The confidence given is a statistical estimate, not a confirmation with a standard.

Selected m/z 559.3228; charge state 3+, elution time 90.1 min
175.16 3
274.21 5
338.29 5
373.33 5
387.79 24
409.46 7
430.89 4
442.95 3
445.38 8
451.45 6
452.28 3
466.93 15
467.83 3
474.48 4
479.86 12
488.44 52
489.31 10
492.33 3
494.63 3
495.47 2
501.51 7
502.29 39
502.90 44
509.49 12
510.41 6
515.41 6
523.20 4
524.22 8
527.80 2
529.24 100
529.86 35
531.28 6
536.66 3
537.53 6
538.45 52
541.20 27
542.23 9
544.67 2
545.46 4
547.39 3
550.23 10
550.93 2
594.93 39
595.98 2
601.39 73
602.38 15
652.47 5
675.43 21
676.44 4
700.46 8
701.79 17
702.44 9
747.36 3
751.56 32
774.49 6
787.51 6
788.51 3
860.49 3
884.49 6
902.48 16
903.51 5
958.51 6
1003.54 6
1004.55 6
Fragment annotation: {"y1": 175.16, "y2": 274.21, "y3": 373.33, "b5 2+": 387.79, "b6 2+": 445.38, "b7-H2O 2+": 479.86, "y4": 488.44, "y4 M+1": 489.31, "y9 2+": 501.51, "b8-H2O 2+": 529.24, "b8 2+": 538.45, "b9 2+": 594.93, "y5": 601.39, "y5 M+1": 602.38, "b10 2+": 652.47, "b4": 675.43, "b4 M+1": 676.44, "y6": 700.46, "b11 2+": 701.79, "b12 2+": 751.56, "b5": 774.49, "y7": 787.51, "y7 M+1": 788.51, "y8-H2O": 884.49, "y8": 902.48, "y8 M+1": 903.51, "b7-H2O": 958.51}
Possible sequences:
#1 (tmtpro)-GAELVDSVLDVVR [99%]
Theoretical neutral mass: 1674.9477 Da; Precursor error: -0.7 ppm; Explained intensity: 63%; Bond coverage: 9 of 12; Observed mass: 1674.947 Da; Order taken from the database: G1-L4

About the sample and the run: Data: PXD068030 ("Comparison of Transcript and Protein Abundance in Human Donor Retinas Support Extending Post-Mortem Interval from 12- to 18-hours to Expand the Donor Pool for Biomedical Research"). Sample: Homo sapiens. Sample details: material: retina (macular punch inferior to fovea); mixed in multiplex: post-mortem interval 12 h and 18 h, 7 donors; fraction: high pH fraction 26% acetonitrile. Enzyme used for proteolysis: trypsin. MS instrument: Orbitrap Eclipse | fragmentation: CID. Fragment tolerance: 0.5 m/z.